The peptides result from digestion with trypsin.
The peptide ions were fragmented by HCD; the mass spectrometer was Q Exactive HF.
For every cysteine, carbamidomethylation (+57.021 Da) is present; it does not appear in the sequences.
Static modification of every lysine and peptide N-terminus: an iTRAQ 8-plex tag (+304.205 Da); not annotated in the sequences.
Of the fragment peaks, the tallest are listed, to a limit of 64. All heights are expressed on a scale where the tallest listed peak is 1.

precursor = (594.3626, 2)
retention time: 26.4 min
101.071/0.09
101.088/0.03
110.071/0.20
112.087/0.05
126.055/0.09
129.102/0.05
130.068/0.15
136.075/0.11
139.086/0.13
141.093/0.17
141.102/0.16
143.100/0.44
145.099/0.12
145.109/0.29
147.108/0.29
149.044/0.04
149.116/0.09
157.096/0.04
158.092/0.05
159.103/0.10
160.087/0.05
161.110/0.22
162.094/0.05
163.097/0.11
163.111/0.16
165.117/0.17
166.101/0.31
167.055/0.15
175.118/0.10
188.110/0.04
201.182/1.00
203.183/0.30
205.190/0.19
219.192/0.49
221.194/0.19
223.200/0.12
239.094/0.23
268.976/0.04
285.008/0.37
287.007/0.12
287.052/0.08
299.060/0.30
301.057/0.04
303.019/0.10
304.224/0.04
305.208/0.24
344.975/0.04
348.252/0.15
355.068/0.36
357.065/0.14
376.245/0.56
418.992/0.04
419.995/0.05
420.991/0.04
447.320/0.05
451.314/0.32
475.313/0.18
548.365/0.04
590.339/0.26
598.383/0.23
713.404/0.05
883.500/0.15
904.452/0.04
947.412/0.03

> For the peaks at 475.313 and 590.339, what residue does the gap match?
gap=115.026; residue=aspartate (D); residue mass=115.027

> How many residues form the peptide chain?
8 residues long.

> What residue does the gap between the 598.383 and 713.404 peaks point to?
The peaks are 115.021 apart, matching aspartate (D) with residue mass 115.027.

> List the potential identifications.
AVDIGRPR (prob. 90%)

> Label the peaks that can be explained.
112.087 immonium R-NH3
158.092 y1-NH3
175.118 y1
305.208 whole tag
348.252 a1
376.245 b1
447.320 a2
475.313 b2
590.339 b3
598.383 y5
713.404 y6

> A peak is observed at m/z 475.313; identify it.
The peak at m/z 475.313 is b2: the first 2 residues (AV), charge 1+.

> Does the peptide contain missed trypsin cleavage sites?
No site was missed.